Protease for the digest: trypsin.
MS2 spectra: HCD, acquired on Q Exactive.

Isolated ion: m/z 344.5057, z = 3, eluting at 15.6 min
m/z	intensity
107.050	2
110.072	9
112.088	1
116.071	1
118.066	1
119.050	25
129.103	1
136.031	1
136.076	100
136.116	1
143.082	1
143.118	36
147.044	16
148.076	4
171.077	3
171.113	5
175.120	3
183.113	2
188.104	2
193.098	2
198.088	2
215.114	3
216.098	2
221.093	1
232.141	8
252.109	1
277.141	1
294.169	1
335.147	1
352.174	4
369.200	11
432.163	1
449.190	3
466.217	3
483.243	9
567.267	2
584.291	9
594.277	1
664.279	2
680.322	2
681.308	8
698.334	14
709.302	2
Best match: YGLNTNH[+57.0215]R
P(correct): 55%
Annotation:
107.050	2	unassigned
110.072	9	imm. H
112.088	1	imm. R-NH3
116.071	1	unassigned
118.066	1	unassigned
119.050	25	unassigned
129.103	1	unassigned
136.031	1	unassigned
136.076	100	imm. Y
136.116	1	unassigned
143.082	1	unassigned
143.118	36	internal GL-CO
147.044	16	unassigned
148.076	4	unassigned
171.077	3	unassigned
171.113	5	internal GL
175.120	3	y1+
183.113	2	unassigned
188.104	2	internal NT-CO
193.098	2	a2+
198.088	2	internal NT-H2O
215.114	3	unassigned
216.098	2	internal NT
221.093	1	b2+
232.141	8	unassigned
252.109	1	unassigned
277.141	1	unassigned
294.169	1	unassigned
335.147	1	unassigned
352.174	4	y2-NH3+
369.200	11	y2+
432.163	1	unassigned
449.190	3	unassigned
466.217	3	y3-NH3+
483.243	9	y3+
567.267	2	y4-NH3+
584.291	9	y4+
594.277	1	unassigned
664.279	2	unassigned
680.322	2	y5-H2O+
681.308	8	y5-NH3+
698.334	14	y5+
709.302	2	unassigned